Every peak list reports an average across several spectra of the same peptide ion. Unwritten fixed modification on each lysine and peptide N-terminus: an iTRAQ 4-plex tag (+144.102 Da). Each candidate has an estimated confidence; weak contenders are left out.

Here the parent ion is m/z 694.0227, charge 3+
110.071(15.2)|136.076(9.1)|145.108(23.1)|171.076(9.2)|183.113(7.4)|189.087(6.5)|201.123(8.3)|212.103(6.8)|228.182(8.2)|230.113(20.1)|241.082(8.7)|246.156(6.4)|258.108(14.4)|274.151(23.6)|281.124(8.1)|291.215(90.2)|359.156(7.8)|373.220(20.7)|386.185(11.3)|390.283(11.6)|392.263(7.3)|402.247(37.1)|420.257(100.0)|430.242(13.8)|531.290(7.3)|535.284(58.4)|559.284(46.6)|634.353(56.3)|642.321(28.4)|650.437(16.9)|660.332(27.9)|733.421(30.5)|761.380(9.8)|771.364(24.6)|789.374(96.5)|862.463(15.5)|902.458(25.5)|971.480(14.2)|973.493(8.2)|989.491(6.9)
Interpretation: EVGETELSTQEVVDEK
ID confidence: high, 99%
Formula: C82[13C]6H146N20[15N]2O35
Monoisotopic mass: 2079.0463 Da
Explained intensity: 90%
Backbone bonds with an ion: 14 of 15
Residues the ladder does not order: T9-Q10
Peaks accounted for:
110.071(15.2) [?]|136.076(9.1) [?]|145.108(23.1) [whole tag]|171.076(9.2) [int(ST-H2O)]|183.113(7.4) [int(LS-H2O)]|189.087(6.5) [int(ST)]|201.123(8.3) [int(LS)]|212.103(6.8) [int(TQ-H2O)]|228.182(8.2) [?]|230.113(20.1) [int(TQ)]|241.082(8.7) [?]|246.156(6.4) [a1]|258.108(14.4) [int(QE)]|274.151(23.6) [b1]|281.124(8.1) [?]|291.215(90.2) [y1]|359.156(7.8) [int(TQE)]|373.220(20.7) [b2]|386.185(11.3) [?]|390.283(11.6) [?]|392.263(7.3) [?]|402.247(37.1) [a3]|420.257(100.0) [y2]|430.242(13.8) [b3]|531.290(7.3) [a4]|535.284(58.4) [y3]|559.284(46.6) [b4]|634.353(56.3) [y4]|642.321(28.4) [b5-H2O]|650.437(16.9) [?]|660.332(27.9) [b5]|733.421(30.5) [y5]|761.380(9.8) [a6]|771.364(24.6) [b6-H2O]|789.374(96.5) [b6]|862.463(15.5) [y6]|902.458(25.5) [b7]|971.480(14.2) [b8-H2O]|973.493(8.2) [y7-NH3]|989.491(6.9) [b8]

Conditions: Organism of origin: Plasmodium falciparum. The technique used to fragment the peptides was HCD.